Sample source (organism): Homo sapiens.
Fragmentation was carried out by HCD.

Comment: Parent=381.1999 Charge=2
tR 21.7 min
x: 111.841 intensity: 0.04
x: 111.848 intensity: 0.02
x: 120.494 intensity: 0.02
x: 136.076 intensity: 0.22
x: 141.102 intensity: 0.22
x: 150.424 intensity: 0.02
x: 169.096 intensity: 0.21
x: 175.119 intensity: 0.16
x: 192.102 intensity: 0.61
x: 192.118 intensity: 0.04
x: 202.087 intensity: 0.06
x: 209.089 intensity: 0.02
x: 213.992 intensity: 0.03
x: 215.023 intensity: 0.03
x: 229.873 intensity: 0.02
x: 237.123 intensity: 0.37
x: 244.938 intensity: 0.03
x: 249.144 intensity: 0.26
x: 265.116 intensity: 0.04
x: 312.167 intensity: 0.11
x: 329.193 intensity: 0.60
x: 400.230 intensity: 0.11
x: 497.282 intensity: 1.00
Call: YTPAPGR
Confidence in the match: 95%
Formula: C34H52N10O10 | Source protein: PIH1 domain-containing protein 1 (PIH1D1, Q9NWS0) | Position in protein: 194-200 | Taxon: Homo sapiens | Order taken from the database: Y1-T2, P5-G6
Explained peaks: {"y1": 175.119, "y3": 329.193, "y4": 400.230, "y5": 497.282, "y5++": 249.144, "b2": 265.116, "y3-NH3": 312.167, "a2": 237.123, "int(PA-CO)": 141.102, "int(PA)": 169.096, "imm(Y)": 136.076}